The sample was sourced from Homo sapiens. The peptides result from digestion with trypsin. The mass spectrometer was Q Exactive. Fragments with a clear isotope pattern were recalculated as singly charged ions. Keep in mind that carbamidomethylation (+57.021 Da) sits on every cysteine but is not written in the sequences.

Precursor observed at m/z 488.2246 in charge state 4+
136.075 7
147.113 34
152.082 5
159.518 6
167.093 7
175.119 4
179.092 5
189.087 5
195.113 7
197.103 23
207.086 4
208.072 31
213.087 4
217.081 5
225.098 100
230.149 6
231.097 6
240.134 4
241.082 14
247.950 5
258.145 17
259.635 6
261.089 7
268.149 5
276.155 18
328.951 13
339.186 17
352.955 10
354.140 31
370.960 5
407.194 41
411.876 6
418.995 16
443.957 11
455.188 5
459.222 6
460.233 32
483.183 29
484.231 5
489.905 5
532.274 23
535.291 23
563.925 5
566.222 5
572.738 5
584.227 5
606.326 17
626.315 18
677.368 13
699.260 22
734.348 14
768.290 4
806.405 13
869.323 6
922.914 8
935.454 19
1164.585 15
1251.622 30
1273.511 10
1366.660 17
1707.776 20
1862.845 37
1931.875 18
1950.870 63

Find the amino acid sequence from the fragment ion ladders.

Precursor record: m/z 488.2246 | charge 4+ | neutral mass 1948.869 Da.

y ladder from the C-terminus, baseline water + proton = 19.018:
y1 147.113: +128.095 = K
y2 276.155: +129.042 = E
y3 407.194: +131.039 = M
y4 535.291: +128.097 = K
y5 606.326: +71.035 = A
y6 677.368: +71.042 = A
y7 806.405: +129.037 = E
y8 935.454: +129.049 = E
y10 1164.585: +229.131 = a gap that could be K + T
y11 1251.622: +87.037 = S
y12 1366.660: +115.038 = D
y? 1862.845: +496.185 = residues left unassigned
Step from the final y ion to the whole peptide (MH+): 87.03 = S

b ladder from the N-terminus, baseline proton = 1.007:
b2 225.098: +224.091 = a gap that could be H + S
b3 354.140: +129.042 = E
b4 483.183: +129.043 = E
b5 584.227: +101.044 = T
b6 699.260: +115.033 = D
b? 1273.511: +574.251 = residues left unassigned

The complement of y 1862.845 lies 137.06 from b 225.098: H

These steps get as far as SHEETDS[229.131]EEAAKMEK, leaving the gaps open.

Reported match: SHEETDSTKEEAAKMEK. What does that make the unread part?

Gap 229.131 -> TK (229.143)
Whole peptide: calculated 1948.868 Da, measured 1948.869.

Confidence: very high
Ion assignments: 147.113 y1; 189.087 internal-ST; 197.103 a2; 207.086 b2-H2O; 213.087 internal-ET-H2O; 217.081 internal-TD; 225.098 b2; 230.149 internal-TK; 231.097 internal-ET; 258.145 y2-H2O; 259.635 y4-NH3²⁺; 261.089 internal-ME; 268.149 y4²⁺; 276.155 y2; 339.186 y6²⁺; 354.140 b3; 407.194 y3; 455.188 a4; 459.222 y8-H2O²⁺; 483.183 b4; 489.905 y13³⁺; 532.274 y9²⁺; 535.291 y4; 566.222 b5-H2O; 572.738 b10²⁺; 584.227 b5; 606.326 y5; 626.315 y11²⁺; 677.368 y6; 699.260 b6; 734.348 y13²⁺; 806.405 y7; 869.323 b8-H2O; 922.914 y16-H2O²⁺; 935.454 y8; 1164.585 y10; 1251.622 y11; 1273.511 b11; 1366.660 y12; 1707.776 y15-H2O; 1862.845 y16